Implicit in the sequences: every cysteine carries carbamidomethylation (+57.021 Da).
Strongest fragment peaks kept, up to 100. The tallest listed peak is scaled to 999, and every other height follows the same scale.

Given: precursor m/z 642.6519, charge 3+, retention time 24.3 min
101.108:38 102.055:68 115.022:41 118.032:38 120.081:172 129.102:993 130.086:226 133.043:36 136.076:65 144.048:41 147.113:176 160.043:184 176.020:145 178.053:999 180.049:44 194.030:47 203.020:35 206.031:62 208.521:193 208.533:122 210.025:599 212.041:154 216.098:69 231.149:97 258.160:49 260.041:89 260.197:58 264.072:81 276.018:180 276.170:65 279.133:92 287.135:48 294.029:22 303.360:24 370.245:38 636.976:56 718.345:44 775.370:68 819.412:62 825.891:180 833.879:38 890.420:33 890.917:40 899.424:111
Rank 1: KFTNAEESSICRDQLK
Chance of being right: 90%
Alternatives: none
Modified residues: only the fixed ones | Chemical formula: C80H132N24O29S | Precursor mass error: +1.3 ppm | Backbone bonds with an ion: 7 of 15 | Neutral mass: 1924.934 Da
Labelled peaks: {"129.102": "y1-18", "130.086": "y1-17", "825.891": "y14^2", "147.113": "y1", "120.081": "imm F", "899.424": "y15^2", "102.055": "imm E", "775.370": "y13^2", "276.170": "b2", "819.412": "y6", "260.197": "y2", "636.976": "precursor-17^3", "258.160": "b2-18", "287.135": "internal TNA", "718.345": "y12^2", "890.917": "y15-17^2", "101.108": "a1", "833.879": "b14^2", "370.245": "y3-18", "133.043": "imm C(cam)", "890.420": "b15^2"}

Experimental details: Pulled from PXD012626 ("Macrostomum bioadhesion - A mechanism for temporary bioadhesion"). The sample is from Macrostomum lignano. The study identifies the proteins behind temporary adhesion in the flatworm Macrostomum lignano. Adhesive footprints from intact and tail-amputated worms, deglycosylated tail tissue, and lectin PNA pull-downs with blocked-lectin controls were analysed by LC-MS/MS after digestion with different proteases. The sample: strain: DV1; material: adhesive footprints. Proteolytic enzyme: trypsin. Mass spectrometer: Q Exactive. Fragmentation method: HCD.